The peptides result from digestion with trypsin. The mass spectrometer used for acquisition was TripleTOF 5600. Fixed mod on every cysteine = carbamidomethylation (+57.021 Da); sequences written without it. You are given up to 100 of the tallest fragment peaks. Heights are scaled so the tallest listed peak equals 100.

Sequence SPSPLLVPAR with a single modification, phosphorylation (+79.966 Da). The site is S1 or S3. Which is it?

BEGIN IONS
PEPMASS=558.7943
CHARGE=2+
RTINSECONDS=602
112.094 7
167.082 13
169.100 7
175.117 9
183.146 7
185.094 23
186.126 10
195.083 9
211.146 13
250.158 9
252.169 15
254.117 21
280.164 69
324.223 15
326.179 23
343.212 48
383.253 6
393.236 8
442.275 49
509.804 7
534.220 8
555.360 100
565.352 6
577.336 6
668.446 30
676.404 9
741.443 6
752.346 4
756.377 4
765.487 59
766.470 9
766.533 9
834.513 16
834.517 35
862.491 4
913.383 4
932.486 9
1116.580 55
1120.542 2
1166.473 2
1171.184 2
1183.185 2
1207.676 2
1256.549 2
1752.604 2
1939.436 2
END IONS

The modification is on S3: SPS[+79.9663]PLLVPAR. b2 at 185.094 and y8 at 932.486 can be explained by S3 but not by S1.

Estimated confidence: confident
Peak identities:
ion	m/z
y5	555.36
y7	765.49
parent	1116.58
y4	442.28
y3	343.21
y8-98	834.52
y6	668.45
b2	185.09
y3-17	326.18
b3-98	254.12
b2-18	167.08
y1	175.12
b7-98	676.40
y8	932.49
parent-98(2+)	509.80
y7(2+)	383.25
b6-98	577.34
b7-18	756.38